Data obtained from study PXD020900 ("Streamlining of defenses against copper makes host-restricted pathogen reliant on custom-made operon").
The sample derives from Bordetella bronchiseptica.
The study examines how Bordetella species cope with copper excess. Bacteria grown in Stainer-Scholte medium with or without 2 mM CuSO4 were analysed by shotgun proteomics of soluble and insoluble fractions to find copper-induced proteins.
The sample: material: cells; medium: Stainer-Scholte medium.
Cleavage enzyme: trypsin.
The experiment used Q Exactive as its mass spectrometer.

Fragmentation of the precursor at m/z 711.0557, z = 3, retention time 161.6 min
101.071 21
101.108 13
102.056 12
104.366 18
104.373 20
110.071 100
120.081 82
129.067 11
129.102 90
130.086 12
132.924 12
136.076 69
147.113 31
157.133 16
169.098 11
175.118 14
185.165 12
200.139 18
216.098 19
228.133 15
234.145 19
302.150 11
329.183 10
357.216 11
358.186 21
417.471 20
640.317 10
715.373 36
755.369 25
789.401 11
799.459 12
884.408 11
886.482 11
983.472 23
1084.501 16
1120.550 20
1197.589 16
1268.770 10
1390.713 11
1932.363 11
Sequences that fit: {"KTNLVSVGLVHVEPFGGYSK": "probable"}
Modified residues: none; Formula: C98H155N25O28; Monoisotopic mass: 2130.1473 Da; Precursor mass error: -1.0 ppm; Matched intensity: 66%; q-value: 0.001; Protein's organism: Bordetella bronchiseptica; Neutral mass: 2130.145 Da
Identified fragments: 110.071: imm. H, 129.102: y1-H2O, 120.081: imm. F, 136.076: imm. Y, 147.113: y1, 755.369: y7, 983.472: y9, 1120.550: y10, 234.145: y2, 216.098: internal-TN, 200.139: internal-NL-CO, 228.133: internal-NL, 101.108: a1, 799.459: b8, 130.086: y1-NH3, 102.056: imm. E, 884.408: y8, 302.150: internal-PFG, 640.317: y6-H2O, 329.183: internal-TNL